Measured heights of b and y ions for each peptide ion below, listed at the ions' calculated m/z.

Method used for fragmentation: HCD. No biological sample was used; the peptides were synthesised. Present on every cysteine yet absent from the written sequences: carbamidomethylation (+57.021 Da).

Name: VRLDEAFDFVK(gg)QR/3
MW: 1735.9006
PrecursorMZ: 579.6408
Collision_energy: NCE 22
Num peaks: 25
175.119 13 y1
273.161 11 y3^2
303.178 21 y2
322.696 16 y4^2
342.687 6 b6^2
396.230 44 y5^2
416.222 6 b7^2
453.743 24 y6^2
473.735 29 b8^2
484.288 5 b4
527.277 13 y7^2
545.315 100 y3
547.269 34 b9^2
596.803 17 b10^2
613.330 8 b5
644.384 48 y4
684.367 55 b6
717.872 12 b11^2
791.452 32 y5
831.436 23 b7
906.479 29 y6
946.463 72 b8
1053.548 6 y7
1093.531 36 b9
1192.600 6 b10

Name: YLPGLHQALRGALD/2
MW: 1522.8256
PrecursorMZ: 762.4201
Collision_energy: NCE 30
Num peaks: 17
277.155 5 b2
405.219 2 b7^2
490.767 6 y9^2
531.289 2 y5
544.313 2 b5
547.309 2 y10^2
575.820 2 y11^2
624.346 100 y12^2
639.359 2 b12^2
644.373 2 y6
680.888 5 y13^2
695.901 3 b13^2
715.410 4 y7
843.468 7 y8
980.527 9 y9
1150.633 3 y11
1247.686 12 y12

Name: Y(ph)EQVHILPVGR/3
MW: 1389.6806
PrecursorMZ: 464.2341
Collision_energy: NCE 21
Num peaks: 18
214.634 18 y4^2
232.140 1 y2
331.209 3 y3
369.136 1 b5^2
373.080 7 b2
396.248 6 y7^2
425.678 3 b6^2
428.262 100 y4
445.782 6 y8^2
482.220 3 b7^2
501.138 2 b3
509.811 17 y9^2
541.346 3 y5
574.333 5 y10^2
654.430 2 y6
737.265 12 b5
850.349 54 b6
963.434 8 b7

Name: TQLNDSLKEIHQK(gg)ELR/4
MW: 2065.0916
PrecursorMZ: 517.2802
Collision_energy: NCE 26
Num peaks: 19
230.114 19 b2
288.203 4 y2
343.198 1 b3
394.225 1 y5^2
462.754 1 y6^2
498.951 6 y11^3
519.296 6 y7^2
537.293 2 y12^3
575.308 16 y13^3
583.817 2 y8^2
613.002 100 y14^3
647.865 4 y9^2
655.689 10 y15^3
659.383 2 y4
704.407 1 y10^2
747.923 2 y11^2
787.442 2 y5
805.436 4 y12^2
862.458 3 y13^2

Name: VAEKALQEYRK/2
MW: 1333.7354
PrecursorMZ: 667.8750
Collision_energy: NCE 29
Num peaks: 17
171.113 39 b2
300.155 15 b3
303.214 8 y2
428.250 13 b4
466.277 24 y3
499.287 25 b5
518.301 55 y8^2
582.822 63 y9^2
594.822 27 b10^2
595.320 37 y4
612.372 13 b6
618.341 64 y10^2
723.378 37 y5
836.462 56 y6
907.500 100 y7
1035.595 21 y8
1164.637 15 y9

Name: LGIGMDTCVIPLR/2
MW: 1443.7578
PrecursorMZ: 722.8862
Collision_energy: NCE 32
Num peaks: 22
171.113 13 b2
175.119 14 y1
284.197 4 b3
288.203 2 y2
341.218 7 b4
379.223 3 y6^2
385.256 100 y3
429.747 1 y7^2
472.259 1 b5
498.340 28 y4
587.286 3 b6
597.408 16 y5
637.833 2 y11^2
757.439 26 y6
858.487 43 y7
947.432 4 b9
973.514 56 y8
1060.517 2 b10
1104.554 23 y9
1161.575 91 y10
1274.660 4 y11
1331.681 8 y12

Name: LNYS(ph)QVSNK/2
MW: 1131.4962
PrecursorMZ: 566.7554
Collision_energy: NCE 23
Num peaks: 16
147.113 12 y1
228.134 100 b2
261.156 19 y2
348.188 65 y3
391.198 12 b3
447.256 18 y4
453.192 14 y7^2
510.213 31 y8^2
575.315 12 y5
686.255 3 b5
742.313 33 y6
785.323 14 b6
872.355 5 b7
905.376 75 y7
986.398 4 b8
1019.419 33 y8

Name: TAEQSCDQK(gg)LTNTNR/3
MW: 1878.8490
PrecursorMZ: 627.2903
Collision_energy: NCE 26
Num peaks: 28
173.092 59 b2
175.119 3 y1
289.162 6 y2
302.135 16 b3
359.696 3 y6^2
390.210 11 y3
430.193 9 b4
480.765 18 y7^2
504.252 29 y4
517.225 6 b5
544.794 5 y8^2
581.743 15 b9^2
602.307 8 y9^2
605.300 86 y5
638.285 6 b10^2
677.256 3 b6
682.323 19 y10^2
688.809 4 b11^2
718.384 50 y6
725.839 66 y11^2
789.868 37 y12^2
792.283 5 b7
854.389 100 y13^2
889.908 19 y14^2
920.341 7 b8
960.522 9 y7
1162.479 6 b9
1203.608 3 y9

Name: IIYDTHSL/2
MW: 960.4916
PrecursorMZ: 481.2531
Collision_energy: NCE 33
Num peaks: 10
110.071 34 Imm-H
132.102 1 y1
219.134 5 y2
227.175 31 b2
356.193 47 y3
457.241 44 y4
572.267 23 y5
735.331 100 y6
830.404 8 b7
848.415 22 y7

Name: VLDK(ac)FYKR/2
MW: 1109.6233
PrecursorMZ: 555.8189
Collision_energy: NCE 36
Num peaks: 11
175.119 24 y1
213.160 10 b2
303.214 9 y2
392.229 19 y5^2
449.743 21 y6^2
466.277 16 y3
506.285 28 y7^2
613.346 33 y4
783.451 29 y5
898.478 100 y6
1011.562 21 y7